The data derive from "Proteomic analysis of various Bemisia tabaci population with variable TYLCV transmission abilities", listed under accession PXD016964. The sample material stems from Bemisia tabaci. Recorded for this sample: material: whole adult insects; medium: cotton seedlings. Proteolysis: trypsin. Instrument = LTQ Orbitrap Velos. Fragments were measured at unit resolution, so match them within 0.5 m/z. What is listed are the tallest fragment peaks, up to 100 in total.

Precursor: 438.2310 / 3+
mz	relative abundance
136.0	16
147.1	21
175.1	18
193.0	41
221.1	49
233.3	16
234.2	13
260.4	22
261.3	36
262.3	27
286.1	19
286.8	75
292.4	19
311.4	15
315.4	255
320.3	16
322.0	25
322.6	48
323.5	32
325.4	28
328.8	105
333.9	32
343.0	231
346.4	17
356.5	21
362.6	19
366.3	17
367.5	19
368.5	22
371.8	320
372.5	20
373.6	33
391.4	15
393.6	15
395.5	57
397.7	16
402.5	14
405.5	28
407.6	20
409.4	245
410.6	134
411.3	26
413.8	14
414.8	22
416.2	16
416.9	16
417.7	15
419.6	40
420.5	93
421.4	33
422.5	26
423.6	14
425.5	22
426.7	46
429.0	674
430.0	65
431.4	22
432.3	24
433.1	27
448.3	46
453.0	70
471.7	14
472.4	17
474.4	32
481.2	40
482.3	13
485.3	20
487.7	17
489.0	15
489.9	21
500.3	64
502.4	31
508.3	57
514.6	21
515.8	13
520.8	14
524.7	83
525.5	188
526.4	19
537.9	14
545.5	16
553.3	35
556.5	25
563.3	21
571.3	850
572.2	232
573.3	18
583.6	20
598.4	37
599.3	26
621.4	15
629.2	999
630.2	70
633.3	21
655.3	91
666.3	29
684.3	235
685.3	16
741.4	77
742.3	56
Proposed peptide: KLEEALGYFDK (99%)
Chemical formula: C61H93N13O19 | Mass error: +0.1 ppm | Explained intensity: 48% | Bond coverage: 5 of 10 | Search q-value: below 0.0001
Assignments: 147.1 -> y1, 315.4 -> y5++, 343.0 -> b6++, 371.8 -> y6++, 500.3 -> b4, 571.3 -> b5, 572.2 -> y4, 573.3 -> y4 M+1, 629.2 -> y5, 630.2 -> y5 M+1, 684.3 -> b6, 685.3 -> b6 M+1, 741.4 -> b7